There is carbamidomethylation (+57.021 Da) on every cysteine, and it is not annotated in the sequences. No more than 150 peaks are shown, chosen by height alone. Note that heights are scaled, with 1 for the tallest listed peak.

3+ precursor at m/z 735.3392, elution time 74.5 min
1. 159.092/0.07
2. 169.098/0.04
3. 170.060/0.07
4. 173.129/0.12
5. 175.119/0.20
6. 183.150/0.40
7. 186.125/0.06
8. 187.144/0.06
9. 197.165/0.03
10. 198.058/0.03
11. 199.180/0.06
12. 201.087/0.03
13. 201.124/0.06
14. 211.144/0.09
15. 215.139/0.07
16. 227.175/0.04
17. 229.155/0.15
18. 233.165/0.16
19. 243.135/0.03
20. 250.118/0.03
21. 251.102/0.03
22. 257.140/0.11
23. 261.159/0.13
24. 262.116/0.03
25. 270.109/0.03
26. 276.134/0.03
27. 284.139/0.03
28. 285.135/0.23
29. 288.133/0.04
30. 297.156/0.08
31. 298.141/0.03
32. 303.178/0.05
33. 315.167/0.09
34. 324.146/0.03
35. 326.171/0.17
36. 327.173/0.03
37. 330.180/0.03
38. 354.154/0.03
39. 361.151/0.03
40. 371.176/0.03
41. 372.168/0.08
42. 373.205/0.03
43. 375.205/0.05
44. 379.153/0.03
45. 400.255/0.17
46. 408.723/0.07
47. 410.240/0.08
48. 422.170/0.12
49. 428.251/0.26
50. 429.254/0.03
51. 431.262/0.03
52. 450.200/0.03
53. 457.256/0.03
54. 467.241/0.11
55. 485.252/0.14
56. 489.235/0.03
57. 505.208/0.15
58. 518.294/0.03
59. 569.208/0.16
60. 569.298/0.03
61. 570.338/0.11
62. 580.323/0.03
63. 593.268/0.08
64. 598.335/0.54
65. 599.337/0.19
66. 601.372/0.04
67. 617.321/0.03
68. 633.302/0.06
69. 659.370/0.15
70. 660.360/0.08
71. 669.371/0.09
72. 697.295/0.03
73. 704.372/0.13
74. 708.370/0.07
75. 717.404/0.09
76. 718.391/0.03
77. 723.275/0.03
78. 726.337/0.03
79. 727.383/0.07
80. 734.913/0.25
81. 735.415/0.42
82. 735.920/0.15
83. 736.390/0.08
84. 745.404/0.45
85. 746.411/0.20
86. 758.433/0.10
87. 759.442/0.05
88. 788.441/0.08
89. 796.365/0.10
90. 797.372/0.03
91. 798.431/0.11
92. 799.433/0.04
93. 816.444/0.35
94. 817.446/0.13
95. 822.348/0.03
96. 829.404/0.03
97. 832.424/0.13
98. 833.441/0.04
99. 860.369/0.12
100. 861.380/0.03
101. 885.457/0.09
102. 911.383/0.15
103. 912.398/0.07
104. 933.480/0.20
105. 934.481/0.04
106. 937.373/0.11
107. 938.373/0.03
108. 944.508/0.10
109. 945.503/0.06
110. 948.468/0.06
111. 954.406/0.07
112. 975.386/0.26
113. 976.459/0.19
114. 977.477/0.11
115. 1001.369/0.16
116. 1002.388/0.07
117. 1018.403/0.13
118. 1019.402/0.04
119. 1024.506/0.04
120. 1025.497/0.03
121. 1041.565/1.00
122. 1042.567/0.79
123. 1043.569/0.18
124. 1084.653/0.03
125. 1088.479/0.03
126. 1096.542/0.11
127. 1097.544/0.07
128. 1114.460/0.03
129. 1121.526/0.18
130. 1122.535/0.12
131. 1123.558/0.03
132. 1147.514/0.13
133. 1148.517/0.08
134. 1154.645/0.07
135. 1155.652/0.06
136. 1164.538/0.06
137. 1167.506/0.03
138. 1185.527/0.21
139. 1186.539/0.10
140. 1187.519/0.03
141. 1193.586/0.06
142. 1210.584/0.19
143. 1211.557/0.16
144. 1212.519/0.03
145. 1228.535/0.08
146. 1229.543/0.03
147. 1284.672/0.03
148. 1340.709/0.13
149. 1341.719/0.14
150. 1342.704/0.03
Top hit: HFSLLFACPIDYK[Carbamyl]M[Oxidation]CDK, probability 90%
PTMs: carbamylation on K13 and oxidation on M14 | Chemical formula: C98H146N24O28S3 | Calculated monoisotopic mass: 2202.9901 Da | Bonds covered: 10 of 16 | Precursor neutral mass: 2202.996 Da | Residues the ladder does not order: H1-F2, P9-I10, D11-K13, C15-K17
Peak assignments: 257.140 = a2, 285.135 = b2, 326.171 = int. PID, 327.173 = int. PID iso1, 354.154 = b3-H2O, 371.176 = int. CPI, 372.168 = b3, 373.205 = b6^2, 408.723 = b7^2, 422.170 = y3, 450.200 = int. DYK[Carbamyl], 457.256 = a4, 467.241 = b4-H2O, 485.252 = b4, 489.235 = int. PIDY, 505.208 = y4-CH4SO, 569.208 = y4, 570.338 = a5, 580.323 = b5-H2O, 598.335 = b5, 599.337 = b5 iso1, 717.404 = a6, 723.275 = y5-NH3, 727.383 = b6-H2O, 745.404 = b6, 746.411 = b6 iso1, 788.441 = a7, 798.431 = b7-H2O, 799.433 = b7-H2O iso1, 816.444 = b7, 817.446 = b7 iso1, 860.369 = y13^2, 976.459 = b8, 1001.369 = y7-NH3, 1018.403 = y7, 1019.402 = y7 iso1, 1114.460 = y8-NH3, 1164.538 = y9-CH4SO, 1228.535 = y9, 1229.543 = y9 iso1

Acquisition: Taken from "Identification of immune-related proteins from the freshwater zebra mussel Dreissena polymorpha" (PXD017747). The sample was obtained from Dreissena polymorpha. The digest was prepared with trypsin. The mass spectrometer used for acquisition was Q Exactive HF.